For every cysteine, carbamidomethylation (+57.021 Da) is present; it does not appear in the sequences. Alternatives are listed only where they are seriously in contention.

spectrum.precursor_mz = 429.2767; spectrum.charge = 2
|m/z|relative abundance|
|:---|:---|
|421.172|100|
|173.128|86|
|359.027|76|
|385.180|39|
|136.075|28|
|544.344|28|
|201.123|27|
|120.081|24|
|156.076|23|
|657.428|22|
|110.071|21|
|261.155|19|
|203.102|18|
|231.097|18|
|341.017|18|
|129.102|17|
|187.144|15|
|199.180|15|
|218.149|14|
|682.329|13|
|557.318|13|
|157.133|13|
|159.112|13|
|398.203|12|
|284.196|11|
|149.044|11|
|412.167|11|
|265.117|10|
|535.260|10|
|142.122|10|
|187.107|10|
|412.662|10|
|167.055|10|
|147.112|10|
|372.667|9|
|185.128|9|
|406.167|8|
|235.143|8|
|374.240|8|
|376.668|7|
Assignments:
y1-H2O+	129.102
y1+	147.112
a2+	173.128
b2+	201.123
y2+	261.155
int(LIG)	284.196
y3+	374.240
y5+	544.344
y6+	657.428
Match: SLIGLINK
Conf.: 0.80
Competing matches: anything else - 0.20
Precursor neutral mass: 856.539 Da

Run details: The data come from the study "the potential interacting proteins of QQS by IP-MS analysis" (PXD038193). Sample source (organism): Arabidopsis thaliana. Experimental condition: material: anthers; time: flower stage 12-15; genotype: wild type; extract: anti-FLAG immunoprecipitation. Cleaved with trypsin. Instrument: LTQ, HCD.